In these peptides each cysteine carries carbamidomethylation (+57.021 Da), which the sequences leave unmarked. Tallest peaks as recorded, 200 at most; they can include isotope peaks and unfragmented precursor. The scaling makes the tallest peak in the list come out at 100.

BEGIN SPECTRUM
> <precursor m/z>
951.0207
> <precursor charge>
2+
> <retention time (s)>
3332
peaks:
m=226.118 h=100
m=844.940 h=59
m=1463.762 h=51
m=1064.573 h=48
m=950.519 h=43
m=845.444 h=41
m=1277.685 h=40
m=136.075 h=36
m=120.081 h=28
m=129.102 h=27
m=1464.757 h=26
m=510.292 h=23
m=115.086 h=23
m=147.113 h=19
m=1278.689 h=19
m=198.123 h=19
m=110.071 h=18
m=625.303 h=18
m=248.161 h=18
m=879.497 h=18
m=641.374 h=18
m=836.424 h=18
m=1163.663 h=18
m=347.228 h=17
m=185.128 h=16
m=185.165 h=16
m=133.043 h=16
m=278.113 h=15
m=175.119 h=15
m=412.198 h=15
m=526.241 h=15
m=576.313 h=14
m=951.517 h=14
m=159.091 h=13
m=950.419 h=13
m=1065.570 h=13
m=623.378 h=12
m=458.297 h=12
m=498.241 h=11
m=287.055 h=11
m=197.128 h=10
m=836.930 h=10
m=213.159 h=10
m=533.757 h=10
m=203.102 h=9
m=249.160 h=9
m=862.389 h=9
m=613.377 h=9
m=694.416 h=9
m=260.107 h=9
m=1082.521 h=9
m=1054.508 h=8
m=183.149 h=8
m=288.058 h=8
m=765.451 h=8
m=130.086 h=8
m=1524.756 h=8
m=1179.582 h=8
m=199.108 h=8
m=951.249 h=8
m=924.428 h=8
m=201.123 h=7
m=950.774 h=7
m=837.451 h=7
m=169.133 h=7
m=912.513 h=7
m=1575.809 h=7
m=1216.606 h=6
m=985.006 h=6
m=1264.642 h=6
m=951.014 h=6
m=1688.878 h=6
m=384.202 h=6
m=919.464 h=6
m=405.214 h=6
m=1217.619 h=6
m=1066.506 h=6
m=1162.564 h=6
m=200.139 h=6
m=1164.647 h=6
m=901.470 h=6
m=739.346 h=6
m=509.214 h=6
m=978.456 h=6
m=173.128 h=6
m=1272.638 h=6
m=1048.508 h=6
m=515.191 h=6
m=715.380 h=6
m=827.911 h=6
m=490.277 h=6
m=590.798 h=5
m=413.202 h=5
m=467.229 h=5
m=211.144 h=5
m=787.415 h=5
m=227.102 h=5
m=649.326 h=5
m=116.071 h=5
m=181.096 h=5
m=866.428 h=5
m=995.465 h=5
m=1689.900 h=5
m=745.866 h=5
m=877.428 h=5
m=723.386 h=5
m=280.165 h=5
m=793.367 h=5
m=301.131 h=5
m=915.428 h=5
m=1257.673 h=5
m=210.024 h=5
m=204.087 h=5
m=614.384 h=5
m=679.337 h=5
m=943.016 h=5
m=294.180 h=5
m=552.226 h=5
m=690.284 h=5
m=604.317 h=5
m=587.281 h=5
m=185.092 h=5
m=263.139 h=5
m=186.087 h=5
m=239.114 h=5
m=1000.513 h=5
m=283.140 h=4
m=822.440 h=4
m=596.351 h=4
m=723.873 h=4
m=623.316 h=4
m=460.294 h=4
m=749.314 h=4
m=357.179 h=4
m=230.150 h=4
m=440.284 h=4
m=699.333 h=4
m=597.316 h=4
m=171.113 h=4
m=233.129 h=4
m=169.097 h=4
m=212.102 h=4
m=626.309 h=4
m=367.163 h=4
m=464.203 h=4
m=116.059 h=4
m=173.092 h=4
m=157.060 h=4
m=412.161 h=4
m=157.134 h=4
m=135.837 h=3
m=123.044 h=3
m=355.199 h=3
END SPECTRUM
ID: VLPQWNVNANAALYVTK (confidence 99%)
Elemental formula: C88H137N23O24 | Calculated monoisotopic mass: 1900.0207 Da | Share of listed intensity explained: 40% | Backbone bonds with an ion: 12 of 16 | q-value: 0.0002 | Measured neutral mass: 1900.027 Da | Peptide ends: one end was not made by the enzyme | Residues whose order the peaks leave open: V1-L2, P3-Q4, N6-V7, N8-A9
Labelled peaks:
147.113: y1
248.161: y2
347.228: y3
510.292: y4
623.378: y5
694.416: y6
765.451: y7
879.497: y8
1064.573: y10
1277.685: y12
1463.762: y13
1688.878: y15
844.940: y15^2+
213.159: b2
129.102: y1-18
130.086: y1-17
230.150: y2-18
723.386: y13-18^2+
723.873: y13-17^2+
787.415: y14-18^2+
836.424: y15-17^2+
185.165: a2
951.014: p^2+
412.198: int. PQW
526.241: int. PQWN
136.075: imm Y
159.091: imm W
413.202: int. PQW 13C
836.930: y15-17^2+ 13C
845.444: y15^2+ 13C
951.517: p^2+ 13C
1065.570: y10 13C
1278.689: y12 13C
1464.757: y13 13C

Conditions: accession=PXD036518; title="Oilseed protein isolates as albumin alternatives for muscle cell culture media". Sample conditions: organism: Brassica napus; material: rapeseed protein isolate; extract: alkaline extraction, acid precipitation, soluble at pH 7.2, ultrafiltration 3 kDa. Protease for the digest: trypsin. Instrument = Orbitrap Exploris 480; fragmentation = HCD.